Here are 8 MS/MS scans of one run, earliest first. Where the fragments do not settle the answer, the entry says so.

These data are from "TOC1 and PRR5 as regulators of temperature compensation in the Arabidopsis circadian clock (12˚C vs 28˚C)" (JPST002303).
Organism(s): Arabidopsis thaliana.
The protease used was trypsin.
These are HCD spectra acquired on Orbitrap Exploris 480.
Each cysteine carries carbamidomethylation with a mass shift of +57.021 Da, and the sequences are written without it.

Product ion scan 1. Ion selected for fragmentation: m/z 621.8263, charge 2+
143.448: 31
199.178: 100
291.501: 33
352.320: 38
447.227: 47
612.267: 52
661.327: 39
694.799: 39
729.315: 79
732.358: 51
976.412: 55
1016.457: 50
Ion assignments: 729.315 is y6; 1016.457 is y9 +STV; 199.178 is a2
Best candidate: IISTVSSENHR
Confidence: tentative
Measured neutral mass: 1241.638 Da

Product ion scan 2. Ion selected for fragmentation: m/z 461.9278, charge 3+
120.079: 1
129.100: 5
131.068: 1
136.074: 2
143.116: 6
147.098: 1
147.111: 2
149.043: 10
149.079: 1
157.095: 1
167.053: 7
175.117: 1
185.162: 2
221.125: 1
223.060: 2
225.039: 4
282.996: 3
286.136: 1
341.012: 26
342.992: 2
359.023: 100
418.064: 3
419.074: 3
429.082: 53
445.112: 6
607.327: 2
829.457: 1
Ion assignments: 175.117 is y1 +R; 829.457 is y7; 607.327 is y11^2; 143.116 is a2
Best candidate: AVGVEVNKQIGNR
Confidence: fairly confident
Bond coverage: 3 of 12; Measured neutral mass: 1382.762 Da

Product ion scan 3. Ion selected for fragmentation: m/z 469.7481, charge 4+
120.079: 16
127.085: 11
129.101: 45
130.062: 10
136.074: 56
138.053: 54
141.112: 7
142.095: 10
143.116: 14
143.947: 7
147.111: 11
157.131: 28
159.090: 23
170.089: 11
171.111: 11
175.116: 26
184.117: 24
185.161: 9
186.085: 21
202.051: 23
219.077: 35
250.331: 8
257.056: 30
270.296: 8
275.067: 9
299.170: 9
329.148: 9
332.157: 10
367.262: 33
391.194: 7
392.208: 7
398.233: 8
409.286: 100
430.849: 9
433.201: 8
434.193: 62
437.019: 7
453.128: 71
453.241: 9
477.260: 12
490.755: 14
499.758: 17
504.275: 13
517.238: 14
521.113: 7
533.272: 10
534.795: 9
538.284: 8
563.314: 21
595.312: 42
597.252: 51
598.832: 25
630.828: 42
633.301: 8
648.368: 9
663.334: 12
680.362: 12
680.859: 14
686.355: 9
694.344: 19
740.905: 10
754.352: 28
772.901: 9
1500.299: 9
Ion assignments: 147.111 is y1 +K; 504.275 is y4 +PM(+15.99)L; 538.284 is y9^2; 595.312 is y11^2 +GG; 630.828 is y12^2 +A; 680.362 is y13^2 +V; 772.901 is y15^2 +GQ; 219.077 is b2 +AM(+15.99); 332.157 is b3 +I; 517.238 is b5 +GQ; 129.101 is y1-H2O; 563.314 is y11-CH4SO^2; 598.832 is y12-CH4SO^2; 648.368 is y13-CH4SO^2; 740.905 is y15-CH4SO^2; 453.241 is b5-CH4SO; 680.859 is y13^2 isotope
Best candidate: AM(+15.99)IGQVAGGGRTEKPM(+15.99)LK
Confidence: fairly confident
Bond coverage: 8 of 17; Measured neutral mass: 1874.963 Da

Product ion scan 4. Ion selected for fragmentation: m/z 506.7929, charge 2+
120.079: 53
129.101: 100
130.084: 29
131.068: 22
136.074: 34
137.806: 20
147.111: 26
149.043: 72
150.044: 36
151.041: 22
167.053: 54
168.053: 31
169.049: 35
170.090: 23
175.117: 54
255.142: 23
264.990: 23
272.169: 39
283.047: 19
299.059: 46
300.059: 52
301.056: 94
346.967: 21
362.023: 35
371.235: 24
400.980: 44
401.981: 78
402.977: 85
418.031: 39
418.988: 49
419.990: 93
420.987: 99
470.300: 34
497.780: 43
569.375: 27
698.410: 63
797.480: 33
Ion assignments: 175.117 is y1 +R; 272.169 is y2 +P; 371.235 is y3 +V; 470.300 is y4 +V; 569.375 is y5 +V; 698.410 is y6 +E; 797.480 is y7 +V; 255.142 is y2-NH3; 497.780 is parent-H2O^2
Best candidate: QSVEVVVPR
Confidence: confident
Bond coverage: 7 of 8; Measured neutral mass: 1011.571 Da

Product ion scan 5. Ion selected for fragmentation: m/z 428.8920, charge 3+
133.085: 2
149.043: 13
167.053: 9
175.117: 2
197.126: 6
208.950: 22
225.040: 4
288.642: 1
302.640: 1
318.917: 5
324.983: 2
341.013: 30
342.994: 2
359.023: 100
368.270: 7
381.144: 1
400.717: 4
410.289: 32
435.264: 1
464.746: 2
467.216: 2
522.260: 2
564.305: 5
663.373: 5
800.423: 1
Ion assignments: 175.117 is y1 +R; 435.264 is y3 +FL; 564.305 is y4 +E; 663.373 is y5 +V; 800.423 is y6 +H; 400.717 is y6^2; 464.746 is y8^2 +GA; 522.260 is y9^2 +D; 467.216 is b5-H2O; 302.640 is b6-H2O^2
Best candidate: QLDGAHVEFLR
Confidence: fairly confident
Bond coverage: 7 of 10; Measured neutral mass: 1283.654 Da

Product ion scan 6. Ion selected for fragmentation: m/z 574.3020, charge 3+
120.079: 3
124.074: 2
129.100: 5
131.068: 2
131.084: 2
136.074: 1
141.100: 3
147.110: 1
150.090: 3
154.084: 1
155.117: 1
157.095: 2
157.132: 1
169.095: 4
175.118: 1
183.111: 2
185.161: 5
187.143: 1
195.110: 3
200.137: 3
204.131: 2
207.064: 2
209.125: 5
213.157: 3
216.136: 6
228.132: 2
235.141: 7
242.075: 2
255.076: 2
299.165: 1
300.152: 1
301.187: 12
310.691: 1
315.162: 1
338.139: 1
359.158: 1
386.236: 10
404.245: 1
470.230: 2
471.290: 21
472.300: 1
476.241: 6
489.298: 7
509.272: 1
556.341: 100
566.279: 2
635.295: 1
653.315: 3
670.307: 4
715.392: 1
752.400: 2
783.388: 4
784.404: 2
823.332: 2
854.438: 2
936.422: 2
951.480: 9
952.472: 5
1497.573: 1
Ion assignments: 147.110 is y1 +K; 204.131 is y2 +G; 470.230 is y4 +HE; 670.307 is y6 +AE; 783.388 is y7 +I; 951.480 is y9 +PA; 476.241 is y9^2; 228.132 is b2 +QV; 299.165 is b3 +A; 129.100 is y1-H2O; 315.162 is y3-H2O; 653.315 is b7-H2O; 200.137 is a2
Best candidate: QVALDSGVPAIAEHEGK
Confidence: fairly confident
Bond coverage: 8 of 16; Measured neutral mass: 1719.884 Da

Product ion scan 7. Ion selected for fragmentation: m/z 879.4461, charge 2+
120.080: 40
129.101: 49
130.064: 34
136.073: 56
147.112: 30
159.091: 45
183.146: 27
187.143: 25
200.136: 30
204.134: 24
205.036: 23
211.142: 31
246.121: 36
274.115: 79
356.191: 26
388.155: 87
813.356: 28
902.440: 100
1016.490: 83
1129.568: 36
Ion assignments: 147.112 is y1 +K; 204.134 is y2 +G; 902.440 is y10; 1016.490 is y11 +N; 1129.568 is y12 +I; 274.115 is b2 +SW; 388.155 is b3 +N; 129.101 is y1-H2O; 246.121 is a2; 356.191 is internal NIQ; 159.091 is imm(W)
Best candidate: SWNIQINPSGLGTGEGK
Confidence: fairly confident
Bond coverage: 7 of 16; Protein: MATH domain-containing protein (At3g20370, A0A384KW99); Measured neutral mass: 1756.878 Da

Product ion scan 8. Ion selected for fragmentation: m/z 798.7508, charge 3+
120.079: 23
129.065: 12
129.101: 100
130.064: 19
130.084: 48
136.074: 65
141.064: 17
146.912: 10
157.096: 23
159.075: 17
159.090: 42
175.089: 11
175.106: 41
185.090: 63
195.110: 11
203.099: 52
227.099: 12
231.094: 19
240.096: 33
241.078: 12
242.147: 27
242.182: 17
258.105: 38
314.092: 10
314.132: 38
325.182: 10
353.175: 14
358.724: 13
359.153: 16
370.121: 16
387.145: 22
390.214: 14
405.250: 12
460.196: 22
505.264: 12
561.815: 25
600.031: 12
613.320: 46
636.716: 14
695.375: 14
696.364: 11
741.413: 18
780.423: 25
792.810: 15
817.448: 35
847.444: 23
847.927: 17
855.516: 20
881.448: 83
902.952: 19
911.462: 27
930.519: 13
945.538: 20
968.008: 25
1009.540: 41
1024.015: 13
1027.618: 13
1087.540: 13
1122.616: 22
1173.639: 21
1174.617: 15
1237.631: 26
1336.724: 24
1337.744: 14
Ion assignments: 695.375 is y5; 881.448 is y7 +GE; 1009.540 is y8 +K; 505.264 is y8^2; 1122.616 is y9 +L; 561.815 is y9^2; 1237.631 is y10 +D; 1336.724 is y11 +V; 847.444 is y14^2 +EEV; 911.462 is y15^2 +Q; 968.008 is y16^2 +L; 203.099 is b2 +TT; 460.196 is b4 +EQ; 817.448 is y7-CH4SO; 945.538 is y8-CH4SO; 902.952 is y15-NH3^2; 1087.540 is y18-H2O^2; 185.090 is b2-H2O; 314.132 is b3-H2O; 175.106 is a2; 359.153 is internal TEQ; 387.145 is internal QEE; 120.079 is imm(F)
Best candidate: TTEQLQEEVVDLKGELFM(+15.99)LR
Confidence: fairly confident
Bond coverage: 10 of 19; Measured neutral mass: 2393.231 Da